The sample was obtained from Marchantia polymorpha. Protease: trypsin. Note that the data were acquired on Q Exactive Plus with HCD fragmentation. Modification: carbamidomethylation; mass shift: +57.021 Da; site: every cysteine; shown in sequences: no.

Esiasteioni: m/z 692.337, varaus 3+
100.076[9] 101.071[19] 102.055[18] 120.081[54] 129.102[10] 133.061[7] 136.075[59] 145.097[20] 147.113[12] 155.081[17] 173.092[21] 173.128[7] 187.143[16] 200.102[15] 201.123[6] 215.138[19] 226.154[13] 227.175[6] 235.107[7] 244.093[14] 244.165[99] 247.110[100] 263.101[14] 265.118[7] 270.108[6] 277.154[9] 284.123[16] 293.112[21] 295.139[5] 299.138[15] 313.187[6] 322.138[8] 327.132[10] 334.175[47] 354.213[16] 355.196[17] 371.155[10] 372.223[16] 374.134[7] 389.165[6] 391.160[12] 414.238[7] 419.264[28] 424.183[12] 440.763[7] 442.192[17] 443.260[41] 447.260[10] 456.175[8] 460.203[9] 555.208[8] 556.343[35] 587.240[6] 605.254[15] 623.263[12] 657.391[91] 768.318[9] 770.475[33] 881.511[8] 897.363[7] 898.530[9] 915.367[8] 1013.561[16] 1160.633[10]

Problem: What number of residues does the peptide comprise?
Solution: 18 residues long.

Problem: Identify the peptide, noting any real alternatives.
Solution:
1. ATESAYYEFDQLTLAQPK (0.99)

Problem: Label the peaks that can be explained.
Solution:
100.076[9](?) 101.071[19](imm(Q)) 102.055[18](imm(E)) 120.081[54](imm(F)) 129.102[10](y1-H2O) 133.061[7](?) 136.075[59](imm(Y)) 145.097[20](a2) 147.113[12](y1) 155.081[17](b2-H2O) 173.092[21](b2) 173.128[7](?) 187.143[16](int(LT-CO)) 200.102[15](int(AQ)) 201.123[6](?) 215.138[19](int(LT)) 226.154[13](y2-H2O) 227.175[6](?) 235.107[7](int(AY)) 244.093[14](int(DQ)) 244.165[99](y2) 247.110[100](?) 263.101[14](int(FD)) 265.118[7](int(YE-CO)) 270.108[6](?) 277.154[9](?) 284.123[16](b3-H2O) 293.112[21](int(YE)) 295.139[5](?) 299.138[15](int(YY-CO)) 313.187[6](int(LAQ)) 322.138[8](int(SAY)) 327.132[10](int(YY)) 334.175[47](?) 354.213[16](y3-H2O) 355.196[17](y3-NH3) 371.155[10](b4-H2O) 372.223[16](y3) 374.134[7](?) 389.165[6](b4) 391.160[12](int(FDQ)) 414.238[7](?) 419.264[28](?) 424.183[12](?) 440.763[7](y8-H2O++) 442.192[17](b5-H2O) 443.260[41](y4) 447.260[10](?) 456.175[8](int(YYE)) 460.203[9](b5) 555.208[8](int(YEFD)) 556.343[35](y5) 587.240[6](?) 605.254[15](b6-H2O) 623.263[12](b6) 657.391[91](y6) 768.318[9](b7-H2O) 770.475[33](y7) 881.511[8](y8-NH3) 897.363[7](b8-H2O) 898.530[9](y8) 915.367[8](b8) 1013.561[16](y9) 1160.633[10](y10)

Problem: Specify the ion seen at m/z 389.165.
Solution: Ion b4 is the peak at m/z 389.165: the first 4 residues (ATES), charge 1+.

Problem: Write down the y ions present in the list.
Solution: y1, y2, y3, y4, y5, y6, y7, y8, y9 and y10.

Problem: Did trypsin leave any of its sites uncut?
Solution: No missed cleavages.